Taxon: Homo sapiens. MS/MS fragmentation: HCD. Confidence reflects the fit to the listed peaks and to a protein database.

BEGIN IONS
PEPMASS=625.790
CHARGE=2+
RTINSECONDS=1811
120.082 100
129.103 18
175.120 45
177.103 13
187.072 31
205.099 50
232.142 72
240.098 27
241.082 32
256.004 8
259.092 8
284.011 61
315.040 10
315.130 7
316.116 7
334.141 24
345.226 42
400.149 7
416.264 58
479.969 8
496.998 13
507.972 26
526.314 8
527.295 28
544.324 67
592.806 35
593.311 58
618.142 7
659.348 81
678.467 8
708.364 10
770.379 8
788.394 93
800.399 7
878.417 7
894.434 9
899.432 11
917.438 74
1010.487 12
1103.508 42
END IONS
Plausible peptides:
* FGEQ[+0.9840]EDQALGR, 0.99
Bond coverage: 10 of 10
Source protein: Protein-arginine deiminase type-1 (PADI1, Q9ULC6)
Species: Homo sapiens
Measured neutral mass: 1249.565 Da
Ions assigned: F immonium 120.082 | y1 175.120 | a2 177.103 | int. GE 187.072 | b2 205.099 | y2 232.142 | int. EQ[+0.9840]-18 241.082 | int. EQ[+0.9840] 259.092 | int. DQA 315.130 | int. GEQ[+0.9840] 316.116 | b3 334.141 | y3 345.226 | y4 416.264 | y5-17 527.295 | y5 544.324 | y6 659.348 | y7-18 770.379 | y7 788.394 | y8-18 899.432 | y8 917.438 | y10 1103.508